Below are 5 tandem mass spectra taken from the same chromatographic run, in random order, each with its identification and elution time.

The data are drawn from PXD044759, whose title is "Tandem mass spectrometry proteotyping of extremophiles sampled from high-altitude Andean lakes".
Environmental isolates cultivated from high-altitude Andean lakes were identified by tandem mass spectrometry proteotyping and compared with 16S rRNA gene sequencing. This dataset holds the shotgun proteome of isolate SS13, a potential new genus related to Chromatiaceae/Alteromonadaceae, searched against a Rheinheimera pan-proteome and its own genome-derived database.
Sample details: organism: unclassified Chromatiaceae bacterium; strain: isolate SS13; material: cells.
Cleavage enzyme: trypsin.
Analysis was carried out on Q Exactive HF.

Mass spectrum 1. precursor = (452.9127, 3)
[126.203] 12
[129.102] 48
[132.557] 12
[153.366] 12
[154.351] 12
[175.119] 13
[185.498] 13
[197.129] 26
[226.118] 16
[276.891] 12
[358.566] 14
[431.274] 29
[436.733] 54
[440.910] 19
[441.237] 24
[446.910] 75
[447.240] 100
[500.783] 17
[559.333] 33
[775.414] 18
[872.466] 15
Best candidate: QLDKPSEGAQKR
Assignment confidence: 99%
Matched peaks:
175.119 y1
431.274 y3
436.733 y8^2
446.910 precursor-18^3
447.240 precursor-17^3
500.783 y9^2
559.333 y5
775.414 y7
872.466 y8
Elution time: 6.4 minutes

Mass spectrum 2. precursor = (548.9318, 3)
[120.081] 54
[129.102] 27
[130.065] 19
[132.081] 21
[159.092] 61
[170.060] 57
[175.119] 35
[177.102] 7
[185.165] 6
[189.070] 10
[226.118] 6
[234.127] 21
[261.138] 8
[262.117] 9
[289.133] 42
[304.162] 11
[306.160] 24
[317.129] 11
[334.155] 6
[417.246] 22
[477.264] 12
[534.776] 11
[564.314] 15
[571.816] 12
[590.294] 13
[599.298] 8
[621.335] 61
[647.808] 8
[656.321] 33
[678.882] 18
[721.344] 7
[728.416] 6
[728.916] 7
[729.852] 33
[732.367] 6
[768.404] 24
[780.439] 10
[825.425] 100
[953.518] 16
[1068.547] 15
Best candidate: WFNEDKGFGFIER
Assignment confidence: 99%
Matched peaks:
120.081 imm F
159.092 imm W
175.119 y1
262.117 int FN
304.162 y2
306.160 a2
334.155 b2
417.246 y3
477.264 y8^2
534.776 y9^2
564.314 y4
590.294 y10-18^2
599.298 y10^2
621.335 y5
647.808 y11-17^2
656.321 y11^2
721.344 y12-17^2
729.852 y12^2
768.404 y6
825.425 y7
953.518 y8
1068.547 y9
Elution time: 16.6 minutes

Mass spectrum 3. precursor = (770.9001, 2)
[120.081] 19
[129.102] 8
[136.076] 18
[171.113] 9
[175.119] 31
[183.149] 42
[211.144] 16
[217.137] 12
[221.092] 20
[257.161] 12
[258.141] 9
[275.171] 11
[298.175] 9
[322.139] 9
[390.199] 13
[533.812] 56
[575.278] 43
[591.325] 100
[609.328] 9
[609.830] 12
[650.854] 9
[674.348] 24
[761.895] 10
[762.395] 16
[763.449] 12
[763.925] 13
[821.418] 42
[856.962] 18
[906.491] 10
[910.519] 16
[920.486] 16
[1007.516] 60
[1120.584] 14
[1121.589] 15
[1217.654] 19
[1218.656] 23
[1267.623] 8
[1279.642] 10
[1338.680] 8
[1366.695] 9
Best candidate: IMDDRFGALTFVR
Assignment confidence: 99%
Matched peaks:
120.081 imm F
175.119 y1
217.137 a2
257.161 y2-17
533.812 y9^2
591.325 y10^2
761.895 precursor-18^2
762.395 precursor-17^2
763.449 y7
910.519 y8
1267.623 b11
1279.642 y11-17
1366.695 b12
Elution time: 16.5 minutes

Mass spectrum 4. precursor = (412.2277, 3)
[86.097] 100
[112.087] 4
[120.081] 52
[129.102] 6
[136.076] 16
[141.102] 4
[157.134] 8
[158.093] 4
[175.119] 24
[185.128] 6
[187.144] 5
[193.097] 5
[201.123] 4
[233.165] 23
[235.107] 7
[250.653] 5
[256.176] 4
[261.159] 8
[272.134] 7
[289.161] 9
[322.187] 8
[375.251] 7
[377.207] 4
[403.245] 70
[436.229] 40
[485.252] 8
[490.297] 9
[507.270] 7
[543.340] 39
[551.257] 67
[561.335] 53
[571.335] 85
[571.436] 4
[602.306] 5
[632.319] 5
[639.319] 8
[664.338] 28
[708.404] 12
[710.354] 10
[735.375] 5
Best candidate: RVFPAIDFNR
Assignment confidence: 99%
Matched peaks:
86.097 imm L/I
112.087 imm R-17
120.081 b2-17^2
157.134 int AI-28
158.093 y1-17
175.119 y1
185.128 int AI
250.653 b4^2
256.176 b2
272.134 y2-17
289.161 y2
375.251 a3
403.245 b3
436.229 y3
543.340 a5
551.257 y4
571.335 b5
664.338 y5
735.375 y6
Elution time: 14.3 minutes

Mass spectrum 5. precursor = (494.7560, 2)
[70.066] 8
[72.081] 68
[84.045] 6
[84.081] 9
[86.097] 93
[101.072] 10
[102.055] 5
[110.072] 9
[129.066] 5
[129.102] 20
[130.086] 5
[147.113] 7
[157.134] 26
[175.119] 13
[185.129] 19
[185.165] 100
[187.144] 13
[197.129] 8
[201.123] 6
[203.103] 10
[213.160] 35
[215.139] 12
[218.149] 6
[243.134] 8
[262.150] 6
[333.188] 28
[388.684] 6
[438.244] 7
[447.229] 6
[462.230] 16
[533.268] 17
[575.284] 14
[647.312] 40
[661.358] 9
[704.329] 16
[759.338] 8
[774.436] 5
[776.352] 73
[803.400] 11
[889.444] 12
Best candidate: VLENAEGTR
Assignment confidence: 99%
Matched peaks:
72.081 imm V
84.045 imm E-18
86.097 imm L/I
102.055 imm E
175.119 y1
185.165 a2
213.160 b2
215.139 int LE-28
243.134 int LE
333.188 y3
388.684 y7^2
462.230 y4
533.268 y5
647.312 y6
776.352 y7
889.444 y8
Elution time: 8.4 minutes